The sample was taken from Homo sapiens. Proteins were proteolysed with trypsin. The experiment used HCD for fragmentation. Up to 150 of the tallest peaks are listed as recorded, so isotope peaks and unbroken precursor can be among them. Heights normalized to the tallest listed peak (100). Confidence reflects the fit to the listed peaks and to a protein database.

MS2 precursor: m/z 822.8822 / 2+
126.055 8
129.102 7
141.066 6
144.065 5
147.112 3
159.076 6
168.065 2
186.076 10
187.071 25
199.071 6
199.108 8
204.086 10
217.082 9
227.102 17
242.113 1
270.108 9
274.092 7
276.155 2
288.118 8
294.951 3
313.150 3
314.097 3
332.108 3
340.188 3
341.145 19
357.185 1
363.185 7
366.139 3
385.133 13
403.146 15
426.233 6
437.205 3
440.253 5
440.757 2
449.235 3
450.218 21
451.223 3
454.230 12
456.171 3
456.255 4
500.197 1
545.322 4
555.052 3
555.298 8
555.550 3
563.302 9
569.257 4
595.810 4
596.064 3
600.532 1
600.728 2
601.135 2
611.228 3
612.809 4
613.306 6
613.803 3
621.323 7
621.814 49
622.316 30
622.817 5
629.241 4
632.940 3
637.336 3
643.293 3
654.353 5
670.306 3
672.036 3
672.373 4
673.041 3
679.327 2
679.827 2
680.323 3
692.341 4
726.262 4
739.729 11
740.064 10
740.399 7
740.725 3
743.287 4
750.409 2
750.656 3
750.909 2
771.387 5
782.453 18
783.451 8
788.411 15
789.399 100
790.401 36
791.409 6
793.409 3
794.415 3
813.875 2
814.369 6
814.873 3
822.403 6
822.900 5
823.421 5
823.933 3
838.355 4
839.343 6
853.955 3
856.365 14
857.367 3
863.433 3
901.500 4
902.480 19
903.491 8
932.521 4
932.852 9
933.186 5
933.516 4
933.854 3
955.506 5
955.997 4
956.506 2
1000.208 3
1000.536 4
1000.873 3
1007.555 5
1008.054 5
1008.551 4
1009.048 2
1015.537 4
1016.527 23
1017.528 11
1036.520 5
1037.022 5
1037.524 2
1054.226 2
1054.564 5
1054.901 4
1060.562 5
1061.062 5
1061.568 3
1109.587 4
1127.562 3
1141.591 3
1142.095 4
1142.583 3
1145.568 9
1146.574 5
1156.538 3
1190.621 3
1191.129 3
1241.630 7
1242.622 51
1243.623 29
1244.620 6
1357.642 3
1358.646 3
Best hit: ADTDPENLPEISSQ[Deamidated]K - near certain, 99%
Mods: deamidation on Q14 | Molecular formula: C68H109N17O30 | Precursor mass error: -1.7 ppm | Matched intensity: 64% | Protein: Endoplasmic reticulum mannosyl-oligosaccharide 1,2-alpha-mannosidase (MAN1B1, Q9UKM7) | Location: 142-156 | Neutral mass: 1643.750 Da | Order not fixed by the main ion series: A1-D2
Ions assigned:
147.112  y1
276.155  y2
363.185  y3
450.218  y4
563.302  y5
692.341  y6
789.399  y7
902.480  y8
1016.527  y9
1145.568  y10
1242.622  y11
621.814  y11^2
1357.642  y12
679.327  y12^2
187.071  b2
288.118  b3
403.146  b4
500.197  b5
629.241  b6
743.287  b7
856.365  b8
129.102  y1-18
771.387  y7-18
1127.562  y10-18
612.809  y11-18^2
613.306  y11-17^2
270.108  b3-18
385.133  b4-18
611.228  b6-18
726.262  b7-17
838.355  b8-18
839.343  b8-17
159.076  a2
813.875  prec-18^2
814.369  prec-17^2
199.071  internal DT-18
199.108  internal PE-28
217.082  internal DT
227.102  internal PE
314.097  internal DTD-18
332.108  internal DTD
340.188  internal LPE
341.145  internal PEN
454.230  internal PENL
456.171  internal DPEN
643.293  internal PEISSQ[Deamidated]
680.323  internal PENLPE
451.223  y4 iso1
613.803  y11-17^2 iso1
622.316  y11^2 iso1
622.817  y11^2 iso2
679.827  y12^2 iso1
790.401  y7 iso1
791.409  y7 iso2
814.873  prec-17^2 iso1
857.367  b8 iso1
903.491  y8 iso1
1017.528  y9 iso1
1146.574  y10 iso1
1243.623  y11 iso1
1244.620  y11 iso2
1358.646  y12 iso1